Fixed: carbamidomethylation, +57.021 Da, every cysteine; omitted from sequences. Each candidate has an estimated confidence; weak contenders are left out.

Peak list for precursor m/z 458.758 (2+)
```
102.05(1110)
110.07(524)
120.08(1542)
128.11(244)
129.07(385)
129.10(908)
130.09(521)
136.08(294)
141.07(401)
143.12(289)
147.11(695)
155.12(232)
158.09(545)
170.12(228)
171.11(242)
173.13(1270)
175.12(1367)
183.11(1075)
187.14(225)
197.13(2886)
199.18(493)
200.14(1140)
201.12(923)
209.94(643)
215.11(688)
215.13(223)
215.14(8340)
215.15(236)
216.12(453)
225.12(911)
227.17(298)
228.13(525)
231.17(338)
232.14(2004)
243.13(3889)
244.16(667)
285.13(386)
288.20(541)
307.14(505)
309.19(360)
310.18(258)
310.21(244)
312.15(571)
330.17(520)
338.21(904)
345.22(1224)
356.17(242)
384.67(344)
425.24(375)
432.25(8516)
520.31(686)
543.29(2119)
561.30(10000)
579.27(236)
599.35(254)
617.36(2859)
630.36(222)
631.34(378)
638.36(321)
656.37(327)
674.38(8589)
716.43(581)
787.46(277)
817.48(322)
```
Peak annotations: y1 at 175.12 | y2 at 232.14 | y3 at 345.22 | y4 at 432.25 | y5 at 561.30 | y6 at 674.38 | y7 at 787.46 | b2 at 243.13 | y1-NH3 at 158.09 | y2-NH3 at 215.11 | y5-H2O at 543.29 | y6-H2O at 656.37 | b2-H2O at 225.12 | b3-H2O at 338.21 | a1 at 102.05 | a2 at 215.14 | internal IG-CO at 143.12 | internal IG at 171.11 | internal SI-CO at 173.13 | internal SI-H2O at 183.11 | internal LL-CO at 199.18 | internal SI at 201.12 | internal LL at 227.17 | internal LES-H2O at 312.15 | internal LES at 330.17
Best hit: ELLESIGR
Confidence: 0.99
Molecular formula: C39H69N11O14
Intensity explained: 72%
Bond coverage: 7 of 7
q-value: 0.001
Measured neutral mass: 915.501 Da

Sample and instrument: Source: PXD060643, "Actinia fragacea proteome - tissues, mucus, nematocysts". Sampled organism(s): Actinia fragacea. Recorded for this sample: extract: SDT buffer protein extract, trypsin digest. The protease here was trypsin. Data were collected with HCD fragmentation on Q Exactive HF.